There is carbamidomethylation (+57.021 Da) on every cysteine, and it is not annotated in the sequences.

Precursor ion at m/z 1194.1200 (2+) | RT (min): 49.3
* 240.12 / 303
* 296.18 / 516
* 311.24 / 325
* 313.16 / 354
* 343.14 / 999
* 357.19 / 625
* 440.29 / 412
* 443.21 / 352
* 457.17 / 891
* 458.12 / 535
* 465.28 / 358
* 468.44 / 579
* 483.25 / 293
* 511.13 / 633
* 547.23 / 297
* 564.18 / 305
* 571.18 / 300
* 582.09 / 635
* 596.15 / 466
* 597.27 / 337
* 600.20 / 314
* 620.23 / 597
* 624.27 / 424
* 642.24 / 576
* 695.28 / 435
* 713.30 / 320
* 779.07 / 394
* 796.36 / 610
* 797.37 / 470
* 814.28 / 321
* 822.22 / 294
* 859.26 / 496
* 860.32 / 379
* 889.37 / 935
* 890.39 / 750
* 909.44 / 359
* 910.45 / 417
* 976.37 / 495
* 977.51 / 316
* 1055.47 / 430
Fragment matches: 343.14: y3 | 457.17: y4 | 620.23: y5 | 889.37: y8 | 976.37: y9 | 443.21: b4 | 571.18: b5 | 642.24: b6 | 713.30: b7 | 814.28: b8 | 1055.47: b11 | 624.27: b6-H2O | 796.36: b8-H2O | 909.44: b9-H2O | 695.28: b7-H2O or y13^2 | 977.51: y9 13C
Top hit: LTVEQAATLAGMPQSPTAYNPVK 99%
PTMs: none
Molecular formula: C105H171N27O34S
Monoisotopic mass: 2386.2202 Da
Error: +2.2 ppm
Share of listed intensity explained: 44%
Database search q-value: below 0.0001
Protein match: Penicillin-binding protein 1A/1B (ponA, P39793)
Position in protein: 221-243
Protein's organism: Bacillus subtilis

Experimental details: The sample was obtained from Bacillus subtilis subsp. subtilis NCIB 3610 = ATCC 6051 = DSM 10. Experimental condition: strain: NCIB 3610; material: pellicle biofilm cells; time: 32 h. The sample was digested using trypsin. How were the ions fragmented? By HCD. Fragment m/z values are accurate only to about 0.5.